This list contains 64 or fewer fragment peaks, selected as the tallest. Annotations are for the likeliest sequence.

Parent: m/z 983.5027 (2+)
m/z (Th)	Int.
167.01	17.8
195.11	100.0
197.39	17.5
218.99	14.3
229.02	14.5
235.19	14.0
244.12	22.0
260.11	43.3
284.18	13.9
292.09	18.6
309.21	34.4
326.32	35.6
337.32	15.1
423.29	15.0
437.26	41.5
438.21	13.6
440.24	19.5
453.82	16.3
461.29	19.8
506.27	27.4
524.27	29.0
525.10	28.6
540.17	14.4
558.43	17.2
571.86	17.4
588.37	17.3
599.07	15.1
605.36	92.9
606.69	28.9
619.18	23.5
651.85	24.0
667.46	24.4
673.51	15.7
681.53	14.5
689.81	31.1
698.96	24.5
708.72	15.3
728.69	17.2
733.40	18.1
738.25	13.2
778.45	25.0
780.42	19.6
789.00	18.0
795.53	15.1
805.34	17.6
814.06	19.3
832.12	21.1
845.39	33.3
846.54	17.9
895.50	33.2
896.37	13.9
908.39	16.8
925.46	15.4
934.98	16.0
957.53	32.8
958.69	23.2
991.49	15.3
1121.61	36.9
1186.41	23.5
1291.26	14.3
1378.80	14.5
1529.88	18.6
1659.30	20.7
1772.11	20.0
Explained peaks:
167.01  a2
195.11  b2
260.11  y2
292.09  b3-NH3
309.21  b3
437.26  b4
438.21  b4 13C
506.27  b5-H2O
524.27  b5
588.37  y5
689.81  b12++
780.42  b7
845.39  y7
846.54  y7 13C
895.50  b8
896.37  b8 13C
991.49  b9-NH3
1121.61  b10
1378.80  b12
1529.88  y13
1772.11  y15
Hits:
#1 GHNQSQQDILQENTILK (prob. 0.99)
Formula: C82H136N26O30
Mass error: -0.4 ppm
Matched intensity: 40%
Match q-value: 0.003
Specificity: one end was not made by the enzyme

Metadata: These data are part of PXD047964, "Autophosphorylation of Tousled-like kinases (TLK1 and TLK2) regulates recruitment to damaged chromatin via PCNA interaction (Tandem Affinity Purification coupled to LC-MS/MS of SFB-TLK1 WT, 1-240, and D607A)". Origin (species): Homo sapiens. Recorded for this sample: strain: HEK293T; material: cells; treatment: tandem affinity purification with SFB-TLK1 bait; extract: streptavidin and S-protein affinity purified complexes. The proteins were cleaved with trypsin. Data were collected on Orbitrap Fusion Lumos. Fragment masses are of low resolution, good to about 0.5 m/z.